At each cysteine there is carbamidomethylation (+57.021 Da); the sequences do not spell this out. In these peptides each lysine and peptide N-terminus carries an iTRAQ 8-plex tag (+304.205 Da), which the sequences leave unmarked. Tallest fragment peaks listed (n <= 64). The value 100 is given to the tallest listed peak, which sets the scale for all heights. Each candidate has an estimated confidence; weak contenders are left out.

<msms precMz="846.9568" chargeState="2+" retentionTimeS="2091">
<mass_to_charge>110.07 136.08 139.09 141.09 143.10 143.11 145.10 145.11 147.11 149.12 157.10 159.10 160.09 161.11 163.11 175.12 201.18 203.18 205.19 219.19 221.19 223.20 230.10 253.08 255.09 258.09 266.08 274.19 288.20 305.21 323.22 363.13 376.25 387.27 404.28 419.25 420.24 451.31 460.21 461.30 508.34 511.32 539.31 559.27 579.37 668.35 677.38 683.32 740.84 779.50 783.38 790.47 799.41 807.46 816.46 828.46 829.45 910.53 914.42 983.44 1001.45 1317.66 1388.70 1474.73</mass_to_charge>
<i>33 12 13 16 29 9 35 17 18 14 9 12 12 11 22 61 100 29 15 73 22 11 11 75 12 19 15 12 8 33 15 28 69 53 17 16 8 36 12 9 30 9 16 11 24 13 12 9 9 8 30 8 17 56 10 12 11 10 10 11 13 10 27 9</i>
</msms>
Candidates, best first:
1. AYEDMSIAGK, 0.99
Modified residues: only the fixed ones | Calculated monoisotopic mass: 1691.9014 Da | Error: -1.4 ppm | Explained intensity: 24% | Cleavages seen: 9 of 9 | Source protein: ADP-ribosylation factor GTPase-activating protein 2 (C7M84_014184, A0A3R7MR04) | Location: 280-289 | Species: Penaeus vannamei
Ions assigned:
Y immonium 136.08
intact tag 305.21
b1 376.25
y1 451.31
y2 508.34
a2 511.32
b2 539.31
y3 579.37
b3 668.35
y5 779.50
b4 783.38
y6 910.53
b5 914.42
b6-H2O 983.44
b6 1001.45
y9 1317.66

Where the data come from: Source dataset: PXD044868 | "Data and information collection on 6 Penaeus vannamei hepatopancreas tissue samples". The material is from Penaeus vannamei. The protease used was trypsin. Which instrument? Q Exactive HF.